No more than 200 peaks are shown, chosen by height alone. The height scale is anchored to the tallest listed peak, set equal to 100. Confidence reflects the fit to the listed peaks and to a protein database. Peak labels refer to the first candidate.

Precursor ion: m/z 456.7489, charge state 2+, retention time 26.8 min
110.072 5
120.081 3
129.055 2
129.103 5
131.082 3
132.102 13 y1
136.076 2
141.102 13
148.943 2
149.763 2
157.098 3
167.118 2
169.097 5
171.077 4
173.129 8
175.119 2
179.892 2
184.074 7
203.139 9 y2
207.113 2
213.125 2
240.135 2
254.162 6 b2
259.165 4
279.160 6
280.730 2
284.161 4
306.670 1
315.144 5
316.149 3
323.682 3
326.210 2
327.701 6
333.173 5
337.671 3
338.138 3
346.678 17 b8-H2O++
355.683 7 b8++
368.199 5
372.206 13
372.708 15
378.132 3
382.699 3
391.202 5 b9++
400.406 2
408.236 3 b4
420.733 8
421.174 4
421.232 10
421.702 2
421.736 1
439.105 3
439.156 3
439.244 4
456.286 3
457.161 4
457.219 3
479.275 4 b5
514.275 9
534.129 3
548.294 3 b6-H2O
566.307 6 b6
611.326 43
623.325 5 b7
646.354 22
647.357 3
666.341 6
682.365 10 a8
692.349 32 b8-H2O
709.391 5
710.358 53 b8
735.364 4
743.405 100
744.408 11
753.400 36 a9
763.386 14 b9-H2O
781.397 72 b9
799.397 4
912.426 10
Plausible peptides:
1) RPPGASGSAL, probability 0.99
Modifications: none
Mass error: +0.8 ppm
Share of listed intensity explained: 41%
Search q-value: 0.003
Protein's organism: Homo sapiens
Stretches of unproven order: R1-P2, P3-G4

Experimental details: Origin (species): Homo sapiens. Experimental condition: material: primary tumor tissue (colon); clinical group: gastrointestinal stromal tumor; extract: HLA class I peptides (W6/32 immunoprecipitation). Which protease was used? None; the peptides were measured undigested. The mass spectrometer used for acquisition was Orbitrap Ascend.